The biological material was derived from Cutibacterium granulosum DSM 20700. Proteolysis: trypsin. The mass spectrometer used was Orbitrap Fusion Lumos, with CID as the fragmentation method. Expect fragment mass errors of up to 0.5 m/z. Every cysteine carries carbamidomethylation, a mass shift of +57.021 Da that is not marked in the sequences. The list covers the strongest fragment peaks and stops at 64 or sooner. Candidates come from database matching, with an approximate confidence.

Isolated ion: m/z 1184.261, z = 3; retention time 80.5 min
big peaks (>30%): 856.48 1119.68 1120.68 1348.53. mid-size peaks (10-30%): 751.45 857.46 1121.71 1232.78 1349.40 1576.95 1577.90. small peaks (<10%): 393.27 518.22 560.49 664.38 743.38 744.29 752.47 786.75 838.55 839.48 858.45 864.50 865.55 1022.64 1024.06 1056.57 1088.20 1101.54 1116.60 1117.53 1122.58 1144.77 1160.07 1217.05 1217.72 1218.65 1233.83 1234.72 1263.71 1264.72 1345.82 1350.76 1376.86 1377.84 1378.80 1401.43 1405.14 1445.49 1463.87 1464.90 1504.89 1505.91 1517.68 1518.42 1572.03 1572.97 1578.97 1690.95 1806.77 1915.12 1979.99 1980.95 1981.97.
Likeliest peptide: GIMTDPQLPYFLQWDSSPELLPSALSGTISMR
Estimated probability: 0.99
Modifications: none
Molecular formula: C160H248N38O49S2
Calculated monoisotopic mass: 3549.7524 Da
Backbone bonds with an ion: 16 of 31
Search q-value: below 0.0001
Measured neutral mass: 3549.761 Da
Residues whose order the peaks leave open: G1-D5, P6-Q7, P9-Y10, W14-S17, P18-E19, S23-A24, G27-I29, S30-R32
Peak annotations:
y3	393.27
b5	518.22
y11++	560.49
y6	664.38
b7	743.38
b7 M+1	744.29
y7	751.45
y7 M+1	752.47
y15++	786.75
b8-H2O	838.55
b8	856.48
b8 M+1	857.46
y8	864.50
y8 M+1	865.55
y10	1022.64
y19++	1024.06
y20++	1088.20
y11-H2O	1101.54
b10	1116.60
b10 M+1	1117.53
y11	1119.68
y11 M+1	1120.68
y21++	1144.77
b20++	1160.07
b21++	1217.05
y12	1232.78
y12 M+1	1233.83
b11	1263.71
b11 M+1	1264.72
y13	1345.82
y24++	1348.53
b12	1376.86
b12 M+1	1377.84
b27-H2O++	1463.87
b13	1504.89
b13 M+1	1505.91
y15	1572.03
y15 M+1	1572.97
b17	1979.99
b17 M+1	1980.95